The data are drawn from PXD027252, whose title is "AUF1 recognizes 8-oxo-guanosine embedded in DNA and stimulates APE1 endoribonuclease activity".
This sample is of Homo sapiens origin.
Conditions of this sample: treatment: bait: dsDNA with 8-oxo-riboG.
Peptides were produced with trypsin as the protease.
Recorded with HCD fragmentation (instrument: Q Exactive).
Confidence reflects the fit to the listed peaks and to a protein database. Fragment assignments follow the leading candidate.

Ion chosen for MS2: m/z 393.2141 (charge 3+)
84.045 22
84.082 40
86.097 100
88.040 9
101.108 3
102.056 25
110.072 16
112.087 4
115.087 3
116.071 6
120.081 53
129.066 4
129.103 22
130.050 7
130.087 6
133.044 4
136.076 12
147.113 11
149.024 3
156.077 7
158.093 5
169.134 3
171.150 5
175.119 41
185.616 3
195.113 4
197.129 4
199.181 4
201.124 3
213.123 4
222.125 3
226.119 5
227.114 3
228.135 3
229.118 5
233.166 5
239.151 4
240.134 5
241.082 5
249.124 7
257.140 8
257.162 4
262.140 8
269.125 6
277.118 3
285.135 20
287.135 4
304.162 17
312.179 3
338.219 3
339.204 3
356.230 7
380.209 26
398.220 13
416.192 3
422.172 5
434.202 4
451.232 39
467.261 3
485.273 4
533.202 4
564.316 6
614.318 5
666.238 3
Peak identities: 175.12 is y1 | 304.16 is y2 | 451.23 is y3 | 226.12 is y3²⁺ | 564.32 is y4 | 257.16 is b2 | 356.23 is b3 | 485.27 is b4 | 614.32 is b5 | 158.09 is y1-NH3 | 287.14 is y2-NH3 | 434.20 is y3-NH3 | 239.15 is b2-H2O | 240.13 is b2-NH3 | 338.22 is b3-H2O | 339.20 is b3-NH3 | 467.26 is b4-H2O | 101.11 is a1 | 201.12 is int(VE-CO) | 228.14 is int(QV) | 229.12 is int(VE) | 249.12 is int(FE-CO) | 277.12 is int(FE) | 84.05 is immonium E-H2O | 84.08 is immonium K-NH3 | 86.10 is immonium L/I | 102.06 is immonium E | 112.09 is immonium R-NH3 | 120.08 is immonium F
Putative peptide: KQVEELFER (high)
Modifications: none; Error: +5.6 ppm; Source protein: General transcription factor II-I (GTF2I, P78347); Species: Homo sapiens; Measured neutral mass: 1176.620 Da; Stretches of unproven order: K1-Q2